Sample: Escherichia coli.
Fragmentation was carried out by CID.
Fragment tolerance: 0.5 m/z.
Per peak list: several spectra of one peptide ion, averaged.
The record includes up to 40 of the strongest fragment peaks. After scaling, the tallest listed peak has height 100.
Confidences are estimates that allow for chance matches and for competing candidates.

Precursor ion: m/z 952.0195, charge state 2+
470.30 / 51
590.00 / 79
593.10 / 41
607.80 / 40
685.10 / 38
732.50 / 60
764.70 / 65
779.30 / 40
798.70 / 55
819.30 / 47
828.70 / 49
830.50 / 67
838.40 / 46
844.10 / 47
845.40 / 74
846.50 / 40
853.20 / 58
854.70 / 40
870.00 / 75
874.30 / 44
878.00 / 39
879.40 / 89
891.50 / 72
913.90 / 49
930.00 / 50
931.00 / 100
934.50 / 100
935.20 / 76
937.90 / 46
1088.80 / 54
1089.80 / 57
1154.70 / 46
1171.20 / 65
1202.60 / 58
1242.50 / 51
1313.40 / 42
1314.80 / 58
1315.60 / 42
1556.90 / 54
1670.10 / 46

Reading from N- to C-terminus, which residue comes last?
K, that is, lysine.

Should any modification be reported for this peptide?
None to report.

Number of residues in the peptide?
Its length is 18 residues.

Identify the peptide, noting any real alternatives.
MNKSQLIDKIAAGADISK (99%)

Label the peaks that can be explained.
y_6 590.00 | y_8 732.50 | y_9 845.40 | y_9 M+1 846.50 | y_11 1088.80 | b_11 1242.50 | y_13 1314.80 | b_15 1556.90

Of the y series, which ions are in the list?
y6, y8, y9, y11 and y13.

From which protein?
DNA-binding protein HU-beta (hupB, P0ACF4), residues 1 to 18.

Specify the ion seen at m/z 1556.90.
That's b_15 at m/z 1556.90, in other words the first 15 residues (MNKSQLIDKIAAGAD), charge 1+.

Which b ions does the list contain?
b11 and b15.